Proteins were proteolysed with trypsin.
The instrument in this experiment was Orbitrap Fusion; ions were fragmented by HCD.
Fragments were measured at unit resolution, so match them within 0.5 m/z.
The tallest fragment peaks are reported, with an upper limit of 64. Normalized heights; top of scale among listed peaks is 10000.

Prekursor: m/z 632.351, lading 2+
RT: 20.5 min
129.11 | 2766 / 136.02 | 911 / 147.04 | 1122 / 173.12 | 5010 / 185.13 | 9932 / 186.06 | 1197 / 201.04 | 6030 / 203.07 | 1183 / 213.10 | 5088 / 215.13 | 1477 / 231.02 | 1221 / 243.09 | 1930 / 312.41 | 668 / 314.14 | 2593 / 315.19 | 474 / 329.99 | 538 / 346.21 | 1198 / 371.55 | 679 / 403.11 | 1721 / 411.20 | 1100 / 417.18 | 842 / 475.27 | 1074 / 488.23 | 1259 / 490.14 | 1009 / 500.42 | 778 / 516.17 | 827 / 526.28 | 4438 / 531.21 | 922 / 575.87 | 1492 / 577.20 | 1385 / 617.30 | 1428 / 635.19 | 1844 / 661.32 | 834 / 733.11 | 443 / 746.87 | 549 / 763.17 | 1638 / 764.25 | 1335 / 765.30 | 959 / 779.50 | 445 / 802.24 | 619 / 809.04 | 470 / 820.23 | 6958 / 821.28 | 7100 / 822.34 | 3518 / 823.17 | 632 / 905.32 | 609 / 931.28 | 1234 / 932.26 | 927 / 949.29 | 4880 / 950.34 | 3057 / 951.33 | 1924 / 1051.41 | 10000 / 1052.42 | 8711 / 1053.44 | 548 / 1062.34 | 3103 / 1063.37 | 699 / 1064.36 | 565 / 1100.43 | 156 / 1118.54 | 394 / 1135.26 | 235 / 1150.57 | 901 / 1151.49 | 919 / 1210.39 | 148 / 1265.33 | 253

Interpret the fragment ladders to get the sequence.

For precursor m/z 632.351 and charge 2+: neutral mass 1262.687 Da.

From a start of water plus a proton (19.018), the y ions read from the C-terminal end:
y1 147.04: +128.02 = K/Q
y3 346.21: +199.17 = tentatively A + K/Q, order unknown
y4 417.18: +70.97 = A
y5 488.23: +71.05 = A
y6 617.30: +129.07 = E
y8 821.28: +203.98 = tentatively C + T, or F + G, or G + M(+15.99), order unknown
y9 950.34: +129.06 = E
y10 1051.41: +101.07 = T
y11 1150.57: +99.16 = V
Step from the final y ion to the whole peptide (MH+): 113.12 = L/I

The b series goes from the N-terminus, and its starting value is a proton (1.007):
b2 213.10: +212.09 = tentatively D + P, or L/I + V, order unknown
b3 314.14: +101.04 = T

Putting the steps together: LVTE[203.98 Da]EAA[199.17 Da](K/Q). This is not a full sequence. Leu and Ile weigh the same, so both are written L.

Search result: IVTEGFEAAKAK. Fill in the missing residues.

203.98: GF, 204.090 by calculation
199.17: KA, 199.132 by calculation
Total: 1262.687 Da calculated, 1262.687 Da from the precursor.

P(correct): 99%
Peak annotations:
* 147.04 = y1
* 185.13 = a2
* 201.04 = y2-NH3
* 213.10 = b2
* 314.14 = b3
* 346.21 = y3
* 411.20 = y8++
* 417.18 = y4
* 488.23 = y5
* 526.28 = y10++
* 575.87 = y11++
* 617.30 = y6
* 821.28 = y8
* 822.34 = y8 isotope
* 950.34 = y9
* 951.33 = y9 isotope
* 1051.41 = y10
* 1100.43 = b11-NH3
* 1150.57 = y11